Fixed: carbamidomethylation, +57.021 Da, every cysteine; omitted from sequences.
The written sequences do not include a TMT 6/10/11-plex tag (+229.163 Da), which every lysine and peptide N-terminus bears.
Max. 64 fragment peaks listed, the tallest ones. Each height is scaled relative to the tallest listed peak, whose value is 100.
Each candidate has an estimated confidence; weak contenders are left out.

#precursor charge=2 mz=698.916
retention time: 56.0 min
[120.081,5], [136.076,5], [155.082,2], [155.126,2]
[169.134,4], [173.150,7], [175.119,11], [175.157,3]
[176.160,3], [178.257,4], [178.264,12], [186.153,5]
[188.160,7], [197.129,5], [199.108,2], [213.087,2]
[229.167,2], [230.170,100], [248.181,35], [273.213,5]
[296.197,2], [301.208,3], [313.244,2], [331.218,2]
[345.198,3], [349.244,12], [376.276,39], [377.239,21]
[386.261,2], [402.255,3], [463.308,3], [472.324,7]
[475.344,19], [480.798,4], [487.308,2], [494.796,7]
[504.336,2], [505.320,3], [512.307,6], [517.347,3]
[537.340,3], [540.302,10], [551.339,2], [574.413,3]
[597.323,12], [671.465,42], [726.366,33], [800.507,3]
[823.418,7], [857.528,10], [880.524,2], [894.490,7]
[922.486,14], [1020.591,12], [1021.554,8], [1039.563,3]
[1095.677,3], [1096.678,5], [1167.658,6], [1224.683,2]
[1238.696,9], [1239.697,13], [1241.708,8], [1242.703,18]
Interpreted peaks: 376.28 [y1], 475.34 [y2], 574.41 [y3], 671.47 [y4], 800.51 [y5], 857.53 [y6], 1020.59 [y7], 377.24 [b1], 540.30 [b2], 597.32 [b3], 726.37 [b4], 823.42 [b5], 922.49 [b6], 1021.55 [b7], 349.24 [a1], 512.31 [a2], 894.49 [a6], 169.13 [int. PV-CO], 197.13 [int. PV], 296.20 [int. PVV], 120.08 [immonium F], 136.08 [immonium Y], 230.17 [tag ion]
Proposed sequence: FYGEPVVK
Certainty: secure, 99%
Chemical formula: C62[13C]8H107N11[15N]2O16; Calculated mass: 1395.8168 Da; Intensity explained: 63%; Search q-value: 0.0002; Measured neutral mass: 1395.817 Da; Residues whose order the peaks leave open: none

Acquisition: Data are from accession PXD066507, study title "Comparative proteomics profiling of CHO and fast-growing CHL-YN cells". Species: Cricetulus griseus. The sample: tmt channels: CHO-K1-IgG cells, CHL-YN-IgG cells, lung tissue (triplicates); fraction: 12. The proteins had been digested by trypsin. The peptide ions were fragmented by HCD; the mass spectrometer was Orbitrap Fusion Lumos.